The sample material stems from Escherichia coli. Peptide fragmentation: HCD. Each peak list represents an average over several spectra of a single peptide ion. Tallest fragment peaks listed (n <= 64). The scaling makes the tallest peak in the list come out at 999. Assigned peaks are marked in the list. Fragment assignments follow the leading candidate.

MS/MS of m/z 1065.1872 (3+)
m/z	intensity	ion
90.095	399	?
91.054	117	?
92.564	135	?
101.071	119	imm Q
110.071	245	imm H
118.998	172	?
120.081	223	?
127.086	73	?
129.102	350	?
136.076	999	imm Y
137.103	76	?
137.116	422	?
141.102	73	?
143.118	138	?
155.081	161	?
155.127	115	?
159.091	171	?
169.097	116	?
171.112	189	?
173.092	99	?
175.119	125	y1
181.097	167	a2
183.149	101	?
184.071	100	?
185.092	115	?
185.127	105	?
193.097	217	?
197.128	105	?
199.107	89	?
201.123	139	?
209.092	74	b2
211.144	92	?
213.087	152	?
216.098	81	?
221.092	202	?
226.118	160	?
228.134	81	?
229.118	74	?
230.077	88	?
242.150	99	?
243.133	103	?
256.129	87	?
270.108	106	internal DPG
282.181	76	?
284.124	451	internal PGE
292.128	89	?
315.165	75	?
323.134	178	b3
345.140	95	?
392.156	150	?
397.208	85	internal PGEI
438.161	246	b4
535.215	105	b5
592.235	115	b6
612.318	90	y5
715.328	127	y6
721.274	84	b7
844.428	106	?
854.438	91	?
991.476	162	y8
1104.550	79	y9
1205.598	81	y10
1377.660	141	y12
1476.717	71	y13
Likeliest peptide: Q[-17.0265]PNDPGEITN[+0.9840]EVTPIKVGDTLYLCTAHQR
Reliability: high
Runners-up: nothing close
Elemental formula: C138H217N37O48S | Calculated mass: 3192.5397 Da | Matched intensity: 39% | Source protein: Quinoprotein glucose dehydrogenase (gcd, P15877) | Location: 207-235 | Order taken from the database: Q1-P2, I8-K16, G18-D19, Y22-L23, T25-Q28